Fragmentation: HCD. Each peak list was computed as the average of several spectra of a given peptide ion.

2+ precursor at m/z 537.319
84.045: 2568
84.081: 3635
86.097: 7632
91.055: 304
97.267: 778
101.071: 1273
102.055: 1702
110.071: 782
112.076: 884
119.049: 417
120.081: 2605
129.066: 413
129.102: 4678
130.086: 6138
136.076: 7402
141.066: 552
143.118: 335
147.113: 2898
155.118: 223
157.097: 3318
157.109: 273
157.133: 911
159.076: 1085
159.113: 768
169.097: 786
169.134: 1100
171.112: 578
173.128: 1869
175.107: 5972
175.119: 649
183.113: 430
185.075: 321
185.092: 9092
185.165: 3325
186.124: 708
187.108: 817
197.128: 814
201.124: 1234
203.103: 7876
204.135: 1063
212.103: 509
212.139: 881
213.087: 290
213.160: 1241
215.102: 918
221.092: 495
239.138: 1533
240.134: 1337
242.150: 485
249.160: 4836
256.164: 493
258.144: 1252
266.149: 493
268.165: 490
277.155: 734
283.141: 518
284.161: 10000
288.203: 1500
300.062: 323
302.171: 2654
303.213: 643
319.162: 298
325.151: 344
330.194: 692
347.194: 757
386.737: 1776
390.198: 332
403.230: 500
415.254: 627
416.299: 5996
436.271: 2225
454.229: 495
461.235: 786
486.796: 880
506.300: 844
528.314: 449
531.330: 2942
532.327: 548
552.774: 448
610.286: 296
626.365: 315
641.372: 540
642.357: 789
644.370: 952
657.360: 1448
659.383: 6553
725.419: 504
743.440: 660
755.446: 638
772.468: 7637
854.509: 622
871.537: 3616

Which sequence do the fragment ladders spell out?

Precursor record: m/z 537.319 | charge 2+ | neutral mass 1072.623 Da.

y series, reading in from the C-terminus, initial value water plus a proton (19.018):
y1 147.113: +128.095 = K
y2 303.213: +156.100 = R
y3 416.299: +113.086 = L/I
y4 531.330: +115.031 = D
y5 659.383: +128.053 = Q
y6 772.468: +113.085 = L/I
y7 871.537: +99.069 = V
What remains between the final y ion and the whole peptide (MH+)? 202.09 = possibly A + M, or C + V, or T + T

The b series is read from the N-terminus and starts from a proton (1.007):
b2 203.103: +202.096 = possibly A + M, or C + V, or T + T
b3 302.171: +99.068 = V
b4 415.254: +113.083 = L/I

Together the steps give <202.096>VLQDLRK, with each open stretch written as its mass. Any L could be I.

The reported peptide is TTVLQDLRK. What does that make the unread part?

202.096 Da is TT, whose residues add up to 202.095.
The peptide's calculated mass is 1072.624 Da.

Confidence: almost certain
Assigned peaks:
147.11  y1
303.21  y2
416.30  y3
531.33  y4
659.38  y5
330.19  y5^2
772.47  y6
386.74  y6^2
871.54  y7
436.27  y7^2
486.80  y8^2
203.10  b2
302.17  b3
415.25  b4
129.10  y1-H2O
130.09  y1-NH3
641.37  y5-H2O
642.36  y5-NH3
755.45  y6-NH3
854.51  y7-NH3
185.09  b2-H2O
284.16  b3-H2O
175.11  a2
528.31  p-H2O^2
173.13  int. TV-CO
183.11  int. TV-H2O
185.17  int. VL-CO
201.12  int. TV
213.16  int. VL
242.15  int. LQ
84.05  imm(Q-NH3)
84.08  imm(K-NH3)
86.10  imm(L/I)
101.07  imm(Q)
532.33  y4 M+1